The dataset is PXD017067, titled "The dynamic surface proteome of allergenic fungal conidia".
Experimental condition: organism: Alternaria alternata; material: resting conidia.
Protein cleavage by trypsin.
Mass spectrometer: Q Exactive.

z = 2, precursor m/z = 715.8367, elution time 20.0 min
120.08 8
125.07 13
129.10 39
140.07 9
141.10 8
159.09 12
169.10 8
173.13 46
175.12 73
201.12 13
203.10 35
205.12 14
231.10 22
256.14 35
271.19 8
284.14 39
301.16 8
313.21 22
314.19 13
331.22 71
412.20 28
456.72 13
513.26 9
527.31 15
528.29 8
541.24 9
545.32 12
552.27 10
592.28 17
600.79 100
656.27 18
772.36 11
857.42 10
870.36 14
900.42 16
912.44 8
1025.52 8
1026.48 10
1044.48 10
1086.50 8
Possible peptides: {"TEPWQEDVDRR": 0.99}
Mods: none
Matched intensity: 69%
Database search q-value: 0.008
Stretches of unproven order: T1-E2, W4-D7, V8-D9
Fragment matches:
120.08 8 none
125.07 13 none
129.10 39 none
140.07 9 none
141.10 8 none
159.09 12 immonium W
169.10 8 none
173.13 46 none
175.12 73 y1
201.12 13 none
203.10 35 a2
205.12 14 none
231.10 22 b2
256.14 35 PW-CO internal
271.19 8 none
284.14 39 PW internal
301.16 8 none
313.21 22 y2-H2O
314.19 13 y2-NH3
331.22 71 y2
412.20 28 PWQ internal
456.72 13 none
513.26 9 none
527.31 15 y4-H2O
528.29 8 y4-NH3
541.24 9 EPWQ internal
545.32 12 y4
552.27 10 y8++
592.28 17 y9-NH3++
600.79 100 y9++
656.27 18 PWQED internal
772.36 11 y6-NH3
857.42 10 none
870.36 14 none
900.42 16 y7-NH3
912.44 8 none
1025.52 8 none
1026.48 10 none
1044.48 10 none
1086.50 8 y8-NH3